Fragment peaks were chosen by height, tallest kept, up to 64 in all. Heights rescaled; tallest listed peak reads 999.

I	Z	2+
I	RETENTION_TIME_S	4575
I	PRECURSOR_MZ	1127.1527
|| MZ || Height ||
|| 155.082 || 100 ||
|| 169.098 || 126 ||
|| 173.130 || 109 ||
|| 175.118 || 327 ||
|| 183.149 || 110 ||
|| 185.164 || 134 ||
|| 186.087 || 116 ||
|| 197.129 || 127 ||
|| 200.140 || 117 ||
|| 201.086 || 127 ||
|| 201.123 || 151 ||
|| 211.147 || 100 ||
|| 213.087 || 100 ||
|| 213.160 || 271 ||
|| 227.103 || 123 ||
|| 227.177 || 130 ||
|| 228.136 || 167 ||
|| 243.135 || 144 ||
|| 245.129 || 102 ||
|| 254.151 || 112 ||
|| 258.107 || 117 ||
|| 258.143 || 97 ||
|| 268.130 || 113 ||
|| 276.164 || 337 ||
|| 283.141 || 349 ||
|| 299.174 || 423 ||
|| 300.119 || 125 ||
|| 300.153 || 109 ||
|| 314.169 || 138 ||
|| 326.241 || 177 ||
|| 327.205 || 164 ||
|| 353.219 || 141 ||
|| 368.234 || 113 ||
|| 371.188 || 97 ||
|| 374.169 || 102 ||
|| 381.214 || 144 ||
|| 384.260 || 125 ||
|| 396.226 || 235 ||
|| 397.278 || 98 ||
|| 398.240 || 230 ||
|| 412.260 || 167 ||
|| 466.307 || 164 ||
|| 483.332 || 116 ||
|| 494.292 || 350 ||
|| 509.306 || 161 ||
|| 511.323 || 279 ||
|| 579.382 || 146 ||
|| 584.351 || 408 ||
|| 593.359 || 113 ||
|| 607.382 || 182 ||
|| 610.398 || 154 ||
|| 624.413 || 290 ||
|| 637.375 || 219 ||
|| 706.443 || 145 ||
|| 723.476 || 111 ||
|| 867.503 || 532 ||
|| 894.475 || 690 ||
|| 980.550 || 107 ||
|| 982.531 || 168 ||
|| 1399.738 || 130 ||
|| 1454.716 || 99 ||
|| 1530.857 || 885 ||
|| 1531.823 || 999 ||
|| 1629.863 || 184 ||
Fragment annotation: 185.164 -> a2; 213.160 -> b2; 254.151 -> internal VPG; 258.107 -> internal DAA; 283.141 -> internal PGQ; 299.174 -> internal LAN; 326.241 -> b3; 327.205 -> internal NLV; 396.226 -> internal PGQI; 397.278 -> b4; 398.240 -> internal ANLV; 483.332 -> a5; 494.292 -> b5-NH3; 509.306 -> internal PGQIL; 511.323 -> b5; 607.382 -> b6-NH3; 624.413 -> b6; 706.443 -> b7-NH3; 723.476 -> b7; 894.475 -> y8; 1530.857 -> y14
Candidate sequences:
- VLLANLVPGQILQPFVDAAFK: 90%
Mods: none
Monoisotopic mass: 2252.2933 Da
Precursor error: -1.1 ppm
Bonds covered: 7 of 20
Taxon: Mycobacterium tuberculosis
Observed mass: 2252.291 Da
Order not shown by the fragments: V1-L2, P8-Q13, P14-K21

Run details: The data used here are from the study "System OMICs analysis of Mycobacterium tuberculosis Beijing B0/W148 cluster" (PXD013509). The sample is from Mycobacterium tuberculosis. Proteogenomic and multi-omics characterisation of Mycobacterium tuberculosis strain RUS_B0, a representative of the Beijing B0/W148 cluster, compared with reference strain H37Rv. Label-free proteomics of cultured cells was combined with genome and RNA-seq data to find expression differences, correct gene start sites and identify new genes; the H37Rv proteome came from a separate dataset. Proteins were digested with trypsin. Instrument: Q Exactive.